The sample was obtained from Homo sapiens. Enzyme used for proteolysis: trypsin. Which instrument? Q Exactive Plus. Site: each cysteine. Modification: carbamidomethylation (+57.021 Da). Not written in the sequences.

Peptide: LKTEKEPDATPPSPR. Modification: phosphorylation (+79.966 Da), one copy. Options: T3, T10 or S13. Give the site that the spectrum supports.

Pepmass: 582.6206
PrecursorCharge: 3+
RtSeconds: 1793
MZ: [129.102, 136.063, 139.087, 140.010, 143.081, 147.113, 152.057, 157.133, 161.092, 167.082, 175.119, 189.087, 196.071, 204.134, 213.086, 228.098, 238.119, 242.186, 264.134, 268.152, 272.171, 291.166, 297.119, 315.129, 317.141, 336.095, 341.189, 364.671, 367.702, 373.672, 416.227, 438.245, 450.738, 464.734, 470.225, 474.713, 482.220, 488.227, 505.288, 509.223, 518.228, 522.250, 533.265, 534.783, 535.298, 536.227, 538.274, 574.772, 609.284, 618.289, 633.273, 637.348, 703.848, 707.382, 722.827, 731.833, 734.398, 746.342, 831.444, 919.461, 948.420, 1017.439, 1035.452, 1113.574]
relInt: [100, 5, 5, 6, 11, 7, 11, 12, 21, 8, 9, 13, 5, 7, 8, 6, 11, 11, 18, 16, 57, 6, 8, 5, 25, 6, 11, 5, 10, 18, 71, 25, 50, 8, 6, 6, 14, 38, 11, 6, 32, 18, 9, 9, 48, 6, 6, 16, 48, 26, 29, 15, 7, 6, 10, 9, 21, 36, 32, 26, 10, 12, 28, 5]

The modification sits at S13, so the peptide is LKTEKEPDATPPS(ph)PR. Modification at S13 explains y(5)^2 at 317.141, y(4) at 536.227 and y(5) at 633.273; modification at T10 does not. For y(5)^2 at 317.141, y(5) at 633.273 and y(9) at 1017.439, S13 gives a match and placement on T3 gives none.

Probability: 99%
What each peak is: {"y(2)": 272.171, "y(5)-H3PO4": 535.298, "y(5)": 633.273, "y(9)-H3PO4": 919.461, "y(5)^2": 317.141, "y(4)-H3PO4": 438.245, "y(5)-H3PO4^2": 268.152, "int. PDATP": 482.220, "y(9)": 1017.439, "y(3)-H3PO4": 341.189, "b(2)": 242.186, "y(1)": 175.119, "y(13)-H3PO4^2": 703.848, "y(7)-H3PO4": 707.382, "y(4)": 536.227, "int. KEPD": 470.225, "y(9)^2": 509.223, "b(10)": 1113.574}